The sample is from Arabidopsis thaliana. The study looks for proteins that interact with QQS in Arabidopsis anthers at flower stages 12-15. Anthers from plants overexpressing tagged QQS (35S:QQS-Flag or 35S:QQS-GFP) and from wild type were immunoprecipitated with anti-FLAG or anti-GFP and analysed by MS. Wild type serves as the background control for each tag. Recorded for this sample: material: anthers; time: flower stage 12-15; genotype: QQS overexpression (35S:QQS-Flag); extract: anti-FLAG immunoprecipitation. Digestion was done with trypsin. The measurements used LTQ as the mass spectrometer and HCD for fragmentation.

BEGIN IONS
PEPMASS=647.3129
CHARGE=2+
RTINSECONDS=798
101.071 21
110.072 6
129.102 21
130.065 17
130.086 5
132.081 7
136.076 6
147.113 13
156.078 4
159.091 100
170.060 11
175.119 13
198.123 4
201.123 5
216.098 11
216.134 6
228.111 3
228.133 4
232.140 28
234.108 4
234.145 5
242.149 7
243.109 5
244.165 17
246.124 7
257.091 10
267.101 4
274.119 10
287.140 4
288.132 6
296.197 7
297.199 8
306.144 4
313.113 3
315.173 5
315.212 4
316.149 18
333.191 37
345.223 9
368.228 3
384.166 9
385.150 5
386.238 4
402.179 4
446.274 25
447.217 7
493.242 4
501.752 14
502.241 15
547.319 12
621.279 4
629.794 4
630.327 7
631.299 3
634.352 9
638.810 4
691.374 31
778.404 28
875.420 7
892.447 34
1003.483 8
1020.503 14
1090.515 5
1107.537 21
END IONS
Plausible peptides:
  WSQNSGSTTIGR (secure)
PTMs: none; Molecular formula: C53H84N18O20; Calculated mass: 1292.6109 Da; Backbone bonds with an ion: 11 of 11; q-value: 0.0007
Labelled peaks:
101.07	Imm-Q
159.09	Imm-W
175.12	y1
216.10	internal SQ
232.14	y2
243.11	internal QN
246.12	a2
274.12	b2
345.22	y3
384.17	b3-H2O
385.15	b3-NH3
402.18	b3
446.27	y4
501.75	y10-H2O++
502.24	y10-NH3++
547.32	y5
634.35	y6
691.37	y7
778.40	y8
875.42	y9-NH3
892.45	y9
1003.48	y10-NH3
1020.50	y10
1090.52	y11-NH3
1107.54	y11